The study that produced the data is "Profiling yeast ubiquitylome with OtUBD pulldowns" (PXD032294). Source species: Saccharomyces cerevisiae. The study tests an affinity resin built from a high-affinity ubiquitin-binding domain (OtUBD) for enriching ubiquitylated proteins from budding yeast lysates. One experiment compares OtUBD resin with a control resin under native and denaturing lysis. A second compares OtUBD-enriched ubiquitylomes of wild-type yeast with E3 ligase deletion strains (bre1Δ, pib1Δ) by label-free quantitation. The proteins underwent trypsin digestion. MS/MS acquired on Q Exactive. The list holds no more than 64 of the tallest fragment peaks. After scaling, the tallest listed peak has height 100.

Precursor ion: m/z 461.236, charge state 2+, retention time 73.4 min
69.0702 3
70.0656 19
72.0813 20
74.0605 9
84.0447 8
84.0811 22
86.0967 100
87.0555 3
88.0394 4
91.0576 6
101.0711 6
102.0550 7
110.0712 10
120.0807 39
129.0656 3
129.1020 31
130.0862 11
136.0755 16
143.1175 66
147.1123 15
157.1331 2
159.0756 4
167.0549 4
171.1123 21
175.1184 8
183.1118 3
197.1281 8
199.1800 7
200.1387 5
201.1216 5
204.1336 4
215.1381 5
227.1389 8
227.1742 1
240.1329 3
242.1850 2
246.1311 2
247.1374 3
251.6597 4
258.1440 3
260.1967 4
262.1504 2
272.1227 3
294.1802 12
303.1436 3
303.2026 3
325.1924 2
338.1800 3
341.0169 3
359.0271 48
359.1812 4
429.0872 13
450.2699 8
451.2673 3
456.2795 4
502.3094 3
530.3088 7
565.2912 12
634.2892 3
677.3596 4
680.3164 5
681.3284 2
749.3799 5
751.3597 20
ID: GLADN[+0.9840]GVFK (confidence 99%)
Theoretical neutral mass: 920.4603 Da; Intensity explained: 57%; Bond coverage: 6 of 8; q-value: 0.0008; Measured neutral mass: 920.457 Da
Marked peaks: 72.0813 is imm. V | 84.0811 is imm. K-NH3 | 86.0967 is imm. L/I | 88.0394 is imm. D | 120.0807 is imm. F | 129.1020 is y1-H2O | 130.0862 is y1-NH3 | 143.1175 is a2 | 147.1123 is y1 | 171.1123 is b2 | 272.1227 is int(N[+0.9840]GV) | 294.1802 is y2 | 450.2699 is y4 | 565.2912 is y5 | 680.3164 is y6 | 751.3597 is y7